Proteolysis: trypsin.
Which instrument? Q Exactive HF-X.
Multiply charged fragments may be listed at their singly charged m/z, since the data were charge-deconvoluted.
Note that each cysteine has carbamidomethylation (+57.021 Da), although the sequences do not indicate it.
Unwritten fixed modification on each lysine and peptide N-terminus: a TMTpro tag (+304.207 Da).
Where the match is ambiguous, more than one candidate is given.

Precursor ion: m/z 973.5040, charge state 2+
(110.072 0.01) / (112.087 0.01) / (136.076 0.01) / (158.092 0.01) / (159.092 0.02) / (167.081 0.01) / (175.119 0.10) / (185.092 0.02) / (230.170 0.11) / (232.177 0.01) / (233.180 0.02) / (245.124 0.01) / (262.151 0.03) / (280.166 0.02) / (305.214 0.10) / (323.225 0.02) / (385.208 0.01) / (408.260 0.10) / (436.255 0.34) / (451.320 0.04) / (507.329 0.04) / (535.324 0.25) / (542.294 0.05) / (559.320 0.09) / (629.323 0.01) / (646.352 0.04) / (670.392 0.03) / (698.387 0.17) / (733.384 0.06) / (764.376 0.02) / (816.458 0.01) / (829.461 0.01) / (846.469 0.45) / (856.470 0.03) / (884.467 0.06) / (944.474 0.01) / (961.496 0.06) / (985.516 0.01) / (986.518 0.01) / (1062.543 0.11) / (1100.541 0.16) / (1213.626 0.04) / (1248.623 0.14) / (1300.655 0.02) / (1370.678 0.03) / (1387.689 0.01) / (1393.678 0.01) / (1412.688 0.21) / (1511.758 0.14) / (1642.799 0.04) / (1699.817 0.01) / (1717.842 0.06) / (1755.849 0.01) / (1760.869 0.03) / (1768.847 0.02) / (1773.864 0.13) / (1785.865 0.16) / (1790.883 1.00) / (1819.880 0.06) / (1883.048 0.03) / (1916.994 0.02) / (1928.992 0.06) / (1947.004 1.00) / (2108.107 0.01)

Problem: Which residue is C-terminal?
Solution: Arginine, R.

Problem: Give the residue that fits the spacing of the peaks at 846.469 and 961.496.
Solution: The peaks are 115.027 apart, matching aspartate (D) with residue mass 115.027.

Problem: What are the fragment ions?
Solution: 175.119 = y1, 262.151 = y2, 559.320 = y5, 646.352 = y6, 733.384 = y7, 846.469 = y8, 961.496 = y9, 1062.543 = y10, 1248.623 = y11, 436.255 = b1, 535.324 = b2, 698.387 = b3, 884.467 = b4, 985.516 = b5, 1100.541 = b6, 1213.626 = b7, 1300.655 = b8, 1387.689 = b9, 158.092 = y1-NH3, 245.124 = y2-NH3, 542.294 = y5-NH3, 629.323 = y6-NH3, 944.474 = y9-NH3, 1393.678 = y12-H2O, 408.260 = a1, 507.329 = a2, 670.392 = a3, 856.470 = a4, 167.081 = int SP-H2O, 185.092 = int SP, 385.208 = int ISSP, 112.087 = Imm-R-NH3, 136.076 = Imm-Y, 159.092 = Imm-W, 305.214 = cleaved tag, 986.518 = b5 M+1

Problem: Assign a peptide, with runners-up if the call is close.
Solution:
  MVYWTDISSPSISR (confidence 0.99)